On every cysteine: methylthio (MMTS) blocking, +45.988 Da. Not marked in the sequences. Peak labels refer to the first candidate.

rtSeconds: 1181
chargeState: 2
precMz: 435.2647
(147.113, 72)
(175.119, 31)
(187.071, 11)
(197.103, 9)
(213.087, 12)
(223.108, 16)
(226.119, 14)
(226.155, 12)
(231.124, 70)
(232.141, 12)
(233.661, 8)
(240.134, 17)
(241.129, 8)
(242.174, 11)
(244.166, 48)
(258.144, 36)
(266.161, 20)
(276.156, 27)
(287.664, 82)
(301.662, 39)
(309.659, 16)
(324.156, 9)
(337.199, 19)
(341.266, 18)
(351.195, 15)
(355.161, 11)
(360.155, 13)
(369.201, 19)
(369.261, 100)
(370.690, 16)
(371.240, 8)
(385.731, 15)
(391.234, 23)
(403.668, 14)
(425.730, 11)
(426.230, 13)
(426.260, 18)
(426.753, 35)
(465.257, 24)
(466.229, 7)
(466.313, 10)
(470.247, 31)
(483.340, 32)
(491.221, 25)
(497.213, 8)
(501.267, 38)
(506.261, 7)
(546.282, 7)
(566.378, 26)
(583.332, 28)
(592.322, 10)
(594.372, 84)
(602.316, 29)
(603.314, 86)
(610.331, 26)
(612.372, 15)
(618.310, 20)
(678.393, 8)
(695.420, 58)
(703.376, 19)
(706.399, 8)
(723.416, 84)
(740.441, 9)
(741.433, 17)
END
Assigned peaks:
147.113  y1 +K
276.156  y2 +E
501.267  y4 +PQ
369.261  b3 +RVL
466.313  b4 +P
233.661  b4^2
594.372  b5 +Q
723.416  b6 +E
258.144  y2-H2O
341.266  a3
566.378  a5
695.420  a6
426.260  precursor-H2O^2
426.753  precursor-NH3^2
355.161  int PQE
Shortlist:
1. RVLPQEK [0.95]
Modifications: none; Elemental formula: C38H68N12O11; Matched intensity: 38%; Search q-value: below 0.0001; Species: Mus musculus; Neutral mass: 868.515 Da

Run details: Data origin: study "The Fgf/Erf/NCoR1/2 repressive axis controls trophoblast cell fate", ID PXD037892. Sample source (organism): Mus musculus. Sample details: strain: TSGFP trophoblast stem cell line; material: trophoblast stem cells; genotype: Tbl1x-3xFlag overexpression; treatment: PD0325901; dose: 3 µM; extract: anti-FLAG co-immunoprecipitation of nuclear extract, on-bead digest; method: Orbitrap Fusion Lumos. Proteolytic enzyme: trypsin. Fragmentation was done with HCD.